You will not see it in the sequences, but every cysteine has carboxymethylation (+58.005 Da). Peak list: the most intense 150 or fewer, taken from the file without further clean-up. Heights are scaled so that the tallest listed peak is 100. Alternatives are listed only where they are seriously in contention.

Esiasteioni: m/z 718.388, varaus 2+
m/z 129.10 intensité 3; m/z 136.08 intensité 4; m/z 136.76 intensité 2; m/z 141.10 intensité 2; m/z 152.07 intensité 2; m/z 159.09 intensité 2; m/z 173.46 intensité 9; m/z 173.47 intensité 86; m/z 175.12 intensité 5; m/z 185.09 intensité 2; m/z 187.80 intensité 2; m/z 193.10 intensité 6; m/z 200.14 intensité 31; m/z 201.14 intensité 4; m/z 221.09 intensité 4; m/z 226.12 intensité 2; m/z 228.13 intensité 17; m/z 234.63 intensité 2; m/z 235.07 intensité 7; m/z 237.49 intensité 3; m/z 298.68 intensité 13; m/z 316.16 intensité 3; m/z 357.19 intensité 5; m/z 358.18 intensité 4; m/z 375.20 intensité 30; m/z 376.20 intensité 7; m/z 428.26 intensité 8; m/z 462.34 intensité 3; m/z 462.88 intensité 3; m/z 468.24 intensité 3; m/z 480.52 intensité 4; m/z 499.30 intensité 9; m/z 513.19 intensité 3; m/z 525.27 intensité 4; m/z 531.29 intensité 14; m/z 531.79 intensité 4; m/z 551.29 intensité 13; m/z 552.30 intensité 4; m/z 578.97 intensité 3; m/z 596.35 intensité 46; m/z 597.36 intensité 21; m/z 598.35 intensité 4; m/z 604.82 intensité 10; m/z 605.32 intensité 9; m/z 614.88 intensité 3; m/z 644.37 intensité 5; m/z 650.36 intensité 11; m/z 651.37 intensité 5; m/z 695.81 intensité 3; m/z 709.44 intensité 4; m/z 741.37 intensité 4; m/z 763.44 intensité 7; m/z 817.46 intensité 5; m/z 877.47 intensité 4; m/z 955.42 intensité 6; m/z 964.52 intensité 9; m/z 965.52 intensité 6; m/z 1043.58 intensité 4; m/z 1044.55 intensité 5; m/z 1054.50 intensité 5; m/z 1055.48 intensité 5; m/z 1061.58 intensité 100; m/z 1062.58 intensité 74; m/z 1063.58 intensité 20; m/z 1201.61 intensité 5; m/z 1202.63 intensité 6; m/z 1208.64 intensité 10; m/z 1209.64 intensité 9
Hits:
- NLFPSNLVSAAFR, 0.99
Modifications: none
Molecular formula: C66H102N18O18
Explained intensity: 57%
Bonds covered: 8 of 12
Protein match: Amino acid transporter (SLC1A5, F1RM08)
Organism: Sus scrofa
Order not fixed by the main ion series: N1-L2, S9-F12
What each peak is: 175.12 is y1+, 185.09 is internal PS, 200.14 is a2+, 201.14 is a2+ isotope, 228.13 is b2+, 357.19 is b3-H2O+, 358.18 is b3-NH3+, 375.20 is b3+, 376.20 is b3+ isotope, 531.29 is y10++, 551.29 is y5+, 552.30 is y5+ isotope, 604.82 is y11++, 605.32 is y11++ isotope, 650.36 is y6+, 651.37 is y6+ isotope, 763.44 is y7+, 877.47 is y8+, 964.52 is y9+, 965.52 is y9+ isotope, 1043.58 is y10-H2O+, 1044.55 is y10-NH3+, 1061.58 is y10+, 1062.58 is y10+ isotope, 1063.58 is y10+ 2nd isotope, 1208.64 is y11+, 1209.64 is y11+ isotope

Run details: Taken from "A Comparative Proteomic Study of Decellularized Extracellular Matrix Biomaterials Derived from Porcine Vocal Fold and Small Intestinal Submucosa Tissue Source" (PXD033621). Species: Sus scrofa. Experimental condition: material: vocal fold; treatment: decellularized. The enzyme used for digestion was trypsin. Mass spectrometer used: Orbitrap Fusion.